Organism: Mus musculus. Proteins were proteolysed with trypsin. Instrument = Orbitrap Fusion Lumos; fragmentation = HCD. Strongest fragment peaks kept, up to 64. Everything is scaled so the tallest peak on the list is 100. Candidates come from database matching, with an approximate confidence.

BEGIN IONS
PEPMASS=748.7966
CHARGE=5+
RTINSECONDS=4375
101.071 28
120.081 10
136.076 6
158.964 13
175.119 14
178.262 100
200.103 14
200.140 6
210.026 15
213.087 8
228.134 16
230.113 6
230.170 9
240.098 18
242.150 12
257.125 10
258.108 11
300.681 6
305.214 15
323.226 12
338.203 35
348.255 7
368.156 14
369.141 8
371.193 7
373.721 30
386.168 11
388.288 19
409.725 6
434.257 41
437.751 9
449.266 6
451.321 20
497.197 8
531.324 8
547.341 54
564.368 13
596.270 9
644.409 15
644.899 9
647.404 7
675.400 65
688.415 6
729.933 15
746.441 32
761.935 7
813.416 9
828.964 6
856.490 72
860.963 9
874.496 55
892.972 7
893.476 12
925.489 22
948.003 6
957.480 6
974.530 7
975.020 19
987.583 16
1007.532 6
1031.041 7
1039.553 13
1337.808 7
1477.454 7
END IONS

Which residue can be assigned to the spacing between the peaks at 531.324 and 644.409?
Here the gap is 113.085, a match for leucine or isoleucine (L/I) with its residue mass of 113.084.

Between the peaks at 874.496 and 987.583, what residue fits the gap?
The spacing comes out at 113.087. That corresponds to leucine or isoleucine (L/I), residue mass 113.084.

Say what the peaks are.
175.119 (y1 +R), 531.324 (y5), 644.409 (y6 +L), 856.490 (y8 +PD), 644.899 (y9++ +K[+304.2071]), 688.415 (y10++ +S), 761.935 (y11++ +M[+15.9949]), 892.972 (y13++ +M[+15.9949]D), 957.480 (y14++ +E), 434.257 (b1 +[+304.2071]-E), 547.341 (b2 +L), 675.400 (b3 +Q), 746.441 (b4 +A), 874.496 (b5 +Q), 987.583 (b6 +L), 729.933 (y11-CH4SO++), 860.963 (y13-CH4SO++), 925.489 (y14-CH4SO++), 647.404 (a3), 368.156 (int. QEQ-H2O), 371.193 (int. LQE), 386.168 (int. QEQ), 101.071 (immonium Q), 305.214 (intact tag), 893.476 (y13++ 13C)

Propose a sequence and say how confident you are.
#1 [+304.2071]-ELQAQLQEQQVQVEM[+15.9949]DM[+15.9949]SK[+304.2071]PDLTAALR [0.99]

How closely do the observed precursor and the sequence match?
The theoretical m/z is 748.7956, which gives an error of +1.3 ppm.

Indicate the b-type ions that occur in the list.
b1, b2, b3, b4, b5 and b6.

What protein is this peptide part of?
Desmin (Des, P31001), residues 248 to 274.